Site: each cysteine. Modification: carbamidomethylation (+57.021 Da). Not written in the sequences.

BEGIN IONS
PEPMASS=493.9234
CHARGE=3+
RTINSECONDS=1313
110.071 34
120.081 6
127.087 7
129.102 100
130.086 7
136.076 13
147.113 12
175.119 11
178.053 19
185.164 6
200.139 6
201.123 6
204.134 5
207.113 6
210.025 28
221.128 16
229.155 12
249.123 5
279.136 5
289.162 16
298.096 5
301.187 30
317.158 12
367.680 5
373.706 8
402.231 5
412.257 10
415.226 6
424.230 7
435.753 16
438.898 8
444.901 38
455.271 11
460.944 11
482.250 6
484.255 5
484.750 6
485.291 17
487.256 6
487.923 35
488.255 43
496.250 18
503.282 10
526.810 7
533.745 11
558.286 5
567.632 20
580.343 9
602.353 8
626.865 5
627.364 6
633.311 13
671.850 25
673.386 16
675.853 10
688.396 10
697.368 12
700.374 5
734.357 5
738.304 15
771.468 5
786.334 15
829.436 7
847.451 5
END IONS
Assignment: HGRPGIGATHSSRF (75%)
Precursor neutral mass: 1478.748 Da
Peak assignments: y9²⁺ = 488.255 | p-H2O³⁺ = 487.923 | imm H = 110.071 | y13²⁺ = 671.850 | y4 = 496.250 | y5 = 633.311 | y5²⁺ = 317.158 | b8²⁺ = 373.706 | b9²⁺ = 424.230 | b9-H2O = 829.436 | imm F = 120.081 | b9-H2O²⁺ = 415.226 | b5-H2O = 487.256 | y6 = 734.357 | y6²⁺ = 367.680 | b9 = 847.451

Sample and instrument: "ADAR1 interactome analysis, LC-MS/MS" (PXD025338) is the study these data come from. In terms of species, the sample is from Homo sapiens. Conditions of this sample: strain: HEK-293T; material: cells. The digest was prepared with trypsin. Spectra were recorded on Q Exactive using HCD fragmentation.